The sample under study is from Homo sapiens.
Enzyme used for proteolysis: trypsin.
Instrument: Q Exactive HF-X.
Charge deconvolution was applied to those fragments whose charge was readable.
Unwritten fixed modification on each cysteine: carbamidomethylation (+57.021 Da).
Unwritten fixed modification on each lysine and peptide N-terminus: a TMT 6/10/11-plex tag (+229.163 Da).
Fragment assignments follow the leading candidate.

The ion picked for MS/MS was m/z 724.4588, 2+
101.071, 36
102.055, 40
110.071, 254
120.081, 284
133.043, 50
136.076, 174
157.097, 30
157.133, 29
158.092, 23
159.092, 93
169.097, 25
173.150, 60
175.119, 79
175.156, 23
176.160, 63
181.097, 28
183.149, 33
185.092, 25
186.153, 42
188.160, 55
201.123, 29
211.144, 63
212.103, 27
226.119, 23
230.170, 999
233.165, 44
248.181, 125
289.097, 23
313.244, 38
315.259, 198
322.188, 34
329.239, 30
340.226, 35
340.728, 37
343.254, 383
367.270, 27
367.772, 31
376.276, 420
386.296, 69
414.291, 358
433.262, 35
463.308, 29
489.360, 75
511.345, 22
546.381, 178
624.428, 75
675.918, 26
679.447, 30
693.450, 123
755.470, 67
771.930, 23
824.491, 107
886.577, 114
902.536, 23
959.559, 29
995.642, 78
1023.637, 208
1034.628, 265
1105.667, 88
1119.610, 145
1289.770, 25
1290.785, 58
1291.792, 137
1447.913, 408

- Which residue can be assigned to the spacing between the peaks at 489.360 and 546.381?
  Here the gap is 57.021, a match for glycine (G) with its residue mass of 57.021.

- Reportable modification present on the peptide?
  The answer is no.

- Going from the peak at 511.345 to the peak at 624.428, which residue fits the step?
  Difference 113.083, in line with leucine or isoleucine (L/I) (residue mass 113.084).

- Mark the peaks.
  imm F: 120.081
internal AP: 169.097
internal PI-CO: 183.149
internal PI: 211.144
whole tag: 230.170
a1: 315.259
b1: 343.254
y1: 376.276
a2: 386.296
b2: 414.291
y2: 489.360
b3: 511.345
y3: 546.381
b4: 624.428
y4: 693.450
b5: 755.470
y5: 824.491
b6: 902.536
b7: 959.559
y7: 1034.628
y8: 1105.667
precursor: 1447.913

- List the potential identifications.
  LAPIMFGIK
Match confidence: 0.99

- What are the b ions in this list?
  b1, b2, b3, b4, b5, b6 and b7.

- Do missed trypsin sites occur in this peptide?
  None were missed.